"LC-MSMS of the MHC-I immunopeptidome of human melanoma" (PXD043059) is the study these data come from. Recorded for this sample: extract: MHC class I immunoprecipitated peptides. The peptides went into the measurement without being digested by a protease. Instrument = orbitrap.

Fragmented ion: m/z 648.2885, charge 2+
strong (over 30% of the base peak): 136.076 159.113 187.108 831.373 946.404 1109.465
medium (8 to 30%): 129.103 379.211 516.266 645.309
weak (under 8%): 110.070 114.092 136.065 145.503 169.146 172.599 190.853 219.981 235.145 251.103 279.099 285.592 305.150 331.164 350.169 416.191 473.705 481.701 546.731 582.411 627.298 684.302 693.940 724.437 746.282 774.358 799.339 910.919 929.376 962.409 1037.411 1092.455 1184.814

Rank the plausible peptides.
1) SVYDGEEHGRF - 0.99

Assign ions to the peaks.
110.070 [Imm-H] | 136.076 [Imm-Y] | 159.113 [a2] | 187.108 [b2] | 251.103 [int(YD-CO)] | 279.099 [int(YD)] | 350.169 [b3] | 379.211 [y3] | 416.191 [y7 2+] | 473.705 [y8 2+] | 516.266 [y4] | 546.731 [y9-NH3 2+] | 627.298 [y5-H2O] | 645.309 [y5] | 774.358 [y6] | 831.373 [y7] | 929.376 [y8-NH3] | 946.404 [y8] | 1092.455 [y9-NH3] | 1109.465 [y9]

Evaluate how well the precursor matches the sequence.
The expected m/z is 648.2862, making the error +3.6 ppm.

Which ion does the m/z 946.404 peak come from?
mz=946.404; ion=y8; description=the last 8 residues (DGEEHGRF), charge 1+

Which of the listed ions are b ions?
b2 and b3.